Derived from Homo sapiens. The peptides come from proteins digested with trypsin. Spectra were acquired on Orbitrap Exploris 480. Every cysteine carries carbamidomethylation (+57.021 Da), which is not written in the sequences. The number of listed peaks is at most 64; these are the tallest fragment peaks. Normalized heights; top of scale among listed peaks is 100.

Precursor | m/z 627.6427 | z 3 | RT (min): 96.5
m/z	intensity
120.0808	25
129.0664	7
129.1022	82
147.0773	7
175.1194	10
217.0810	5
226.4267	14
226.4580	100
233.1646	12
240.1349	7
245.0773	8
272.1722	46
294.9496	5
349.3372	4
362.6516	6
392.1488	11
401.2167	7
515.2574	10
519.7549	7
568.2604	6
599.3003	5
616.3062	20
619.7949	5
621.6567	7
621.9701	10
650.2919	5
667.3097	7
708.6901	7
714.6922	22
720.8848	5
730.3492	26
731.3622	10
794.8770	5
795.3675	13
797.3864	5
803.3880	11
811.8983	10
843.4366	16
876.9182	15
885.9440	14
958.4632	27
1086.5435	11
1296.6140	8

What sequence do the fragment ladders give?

Precursor (3+) at m/z 627.6427: neutral mass 1879.906 Da.

The y-ion series, read from the C-terminus, with a start of 19.018 (water plus a proton):
y1 175.1194: +156.1016 = R
y2 272.1722: +97.0528 = P
y3 401.2167: +129.0445 = E
y4 515.2574: +114.0407 = N
y5 616.3062: +101.0488 = T
y6 730.3492: +114.0430 = N
y7 843.4366: +113.0874 = L/I
y8 958.4632: +115.0266 = D
y9 1086.5435: +128.0803 = K
Final y -> MH+: 794.37 = a stretch that the mass alone does not identify

Start at 1.007 (a proton) and follow the b series from the N-terminus:
b(n) 667.3097: +666.3024 = a stretch that the mass alone does not identify
b(n) 795.3675: +128.0578 = Q

Combined: [666.3024 Da]QKDLNTNEPR. These steps give only the mass of each gap. Read L as L or I.

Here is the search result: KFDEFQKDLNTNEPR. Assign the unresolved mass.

Gap 666.3024 -> KFDEF (666.301)
The peptide's calculated mass is 1879.906 Da.

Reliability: confident, 99%
Peak labels: 272.1722: y2, 958.4632: y8, 730.3492: y6, 120.0808: Imm-F, 616.3062: y5, 843.4366: y7, 876.9182: y14^2, 795.3675: b6, 803.3880: y13^2, 1086.5435: y9, 392.1488: internal-FDE, 621.9701: p-NH3^3, 175.1194: y1, 515.2574: y4, 245.0773: internal-DE, 667.3097: b5, 519.7549: b8^2, 401.2167: y3, 794.8770: y13-NH3^2, 217.0810: internal-DE-CO, 650.2919: b5-NH3, 599.3003: y10-NH3^2